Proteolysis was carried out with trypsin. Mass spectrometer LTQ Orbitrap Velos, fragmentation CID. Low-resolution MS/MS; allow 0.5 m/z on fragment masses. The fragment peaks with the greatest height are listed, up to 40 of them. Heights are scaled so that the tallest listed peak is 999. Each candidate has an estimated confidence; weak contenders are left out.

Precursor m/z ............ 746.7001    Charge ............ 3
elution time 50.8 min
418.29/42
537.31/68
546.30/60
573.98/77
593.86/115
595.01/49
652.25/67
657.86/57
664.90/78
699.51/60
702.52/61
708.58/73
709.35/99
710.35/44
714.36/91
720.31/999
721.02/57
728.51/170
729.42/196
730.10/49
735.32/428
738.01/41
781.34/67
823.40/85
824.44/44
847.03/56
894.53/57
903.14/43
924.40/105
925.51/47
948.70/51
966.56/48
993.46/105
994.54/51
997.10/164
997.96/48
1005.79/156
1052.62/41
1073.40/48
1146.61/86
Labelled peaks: 418.29 = y(4), 546.30 = y(5), 709.35 = y(6), 823.40 = y(7), 924.40 = y(8), 1052.62 = y(9), 948.70 = y(16)^2+, 1005.79 = y(17)^2+, 728.51 = b(6), 1073.40 = b(9), 537.31 = b(9)^2+, 593.86 = b(10)^2+, 657.86 = b(11)^2+, 847.03 = b(14)^2+, 824.44 = y(7) M+1, 925.51 = y(8) M+1
Interpretation: DINDNRPTFLQTNYQGSVR
Confidence: confident, 99%
Mods: none
Chemical formula: C95H148N30O33
Precursor mass error: -1.8 ppm
Intensity explained: 29%
Backbone bonds with an ion: 10 of 18
Species: Sus scrofa
Precursor neutral mass: 2237.078 Da
Order not fixed by the main ion series: D1-I2, D4-R6, P7-F9, G16-R19